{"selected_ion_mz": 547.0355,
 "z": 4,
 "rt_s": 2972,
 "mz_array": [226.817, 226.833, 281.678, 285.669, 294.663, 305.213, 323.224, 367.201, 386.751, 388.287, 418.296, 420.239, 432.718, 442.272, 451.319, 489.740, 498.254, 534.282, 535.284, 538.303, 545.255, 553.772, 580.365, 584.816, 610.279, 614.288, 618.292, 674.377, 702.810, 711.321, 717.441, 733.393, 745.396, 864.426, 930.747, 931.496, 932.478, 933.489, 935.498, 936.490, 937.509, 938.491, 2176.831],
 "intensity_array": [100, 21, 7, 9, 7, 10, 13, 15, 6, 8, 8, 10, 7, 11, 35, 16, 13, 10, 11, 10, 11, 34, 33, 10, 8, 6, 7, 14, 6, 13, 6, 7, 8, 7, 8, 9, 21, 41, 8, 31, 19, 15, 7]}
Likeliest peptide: (+304.21)-HQYMNQEADLAEK(+304.21), 99%
PTMs: a TMTpro tag on the N-terminus and a TMTpro tag on K13
Calculated monoisotopic mass: 2184.1130 Da
Precursor mass error: -0.1 ppm
Explained intensity: 35%
Bond coverage: 10 of 12
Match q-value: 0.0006
Measured neutral mass: 2184.113 Da
Matched peaks:
- y2-H2O 2+, 281.68
- b2 2+, 285.67
- tag ion, 305.21
- b3 2+, 367.20
- b4 2+, 432.72
- b1, 442.27
- y1, 451.32
- b5 2+, 489.74
- b6-NH3 2+, 545.26
- b6 2+, 553.77
- y2, 580.37
- b7 2+, 618.29
- b9-NH3 2+, 702.81
- b9 2+, 711.32
- b3, 733.39
- b4, 864.43

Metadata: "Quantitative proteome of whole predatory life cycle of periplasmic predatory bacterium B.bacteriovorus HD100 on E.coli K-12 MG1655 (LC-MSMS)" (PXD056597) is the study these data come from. The sample derives from Bdellovibrio bacteriovorus HD100. Cell pellets boiled in SDS/DTT, SP3 cleanup, trypsin digestion, TMTpro 18-plex labelling with pooled reference, high-pH reversed-phase prefractionation into 9 pools, nano-LC C18 DDA on Orbitrap with HCD. Sample conditions: strain: HD100 and K-12 MG1655; material: cell pellet; genotype: wild type; medium: Ca/HEPES buffer. Protease used: trypsin. The measurements were made on Orbitrap Fusion Lumos.